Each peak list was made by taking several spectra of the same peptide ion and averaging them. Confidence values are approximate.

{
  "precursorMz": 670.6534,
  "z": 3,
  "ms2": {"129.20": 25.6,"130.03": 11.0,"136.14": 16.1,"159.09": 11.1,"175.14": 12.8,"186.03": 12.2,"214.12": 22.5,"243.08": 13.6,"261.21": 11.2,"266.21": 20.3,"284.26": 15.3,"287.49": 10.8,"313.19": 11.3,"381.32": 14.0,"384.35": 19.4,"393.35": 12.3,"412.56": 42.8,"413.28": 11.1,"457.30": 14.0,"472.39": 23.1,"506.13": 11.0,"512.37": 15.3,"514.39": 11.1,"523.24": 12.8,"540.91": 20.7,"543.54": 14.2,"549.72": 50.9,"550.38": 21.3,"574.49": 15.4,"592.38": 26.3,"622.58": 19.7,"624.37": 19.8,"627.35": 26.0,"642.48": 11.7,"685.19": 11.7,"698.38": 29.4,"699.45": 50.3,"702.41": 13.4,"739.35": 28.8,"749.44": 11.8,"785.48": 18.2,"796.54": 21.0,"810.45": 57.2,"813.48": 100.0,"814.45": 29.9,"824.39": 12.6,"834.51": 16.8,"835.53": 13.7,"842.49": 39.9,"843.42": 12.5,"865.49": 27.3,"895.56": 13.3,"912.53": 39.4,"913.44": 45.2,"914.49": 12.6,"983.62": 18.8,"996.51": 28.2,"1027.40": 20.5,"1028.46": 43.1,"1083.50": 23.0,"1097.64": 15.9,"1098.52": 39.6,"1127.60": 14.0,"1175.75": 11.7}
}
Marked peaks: 284.26 y2+; 472.39 y4+; 642.48 y6+; 699.45 y7+; 813.48 y8+; 912.53 y9+; 983.62 y10+; 1097.64 y11+; 381.32 b4+; 512.37 b5+; 627.35 b6+; 698.38 b7+; 785.48 b8+; 393.35 b8++; 842.49 b9+; 913.44 b10+; 457.30 b10++; 1027.40 b11+; 514.39 b11++; 1098.52 b12+; 685.19 b15++; 129.20 y1-H2O+; 266.21 y2-H2O+; 624.37 y6-H2O+; 895.56 y9-NH3+; 824.39 b9-H2O+; 549.72 b12++ or y11++; 843.42 b9+ M+1; 914.49 b10+ M+1
Top hit: HGSVMDASGANAVNGGISTHK
Posterior probability: 0.99
Chemical formula: C81H132N28O30S
Intensity explained: 52%
Bonds covered: 14 of 20
Order taken from the database: H1-V4, G16-I17, S18-T19, H20-K21

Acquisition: The sample is from Zea mays. Fragmentation type: HCD. Expect fragment mass errors of up to 0.5 m/z.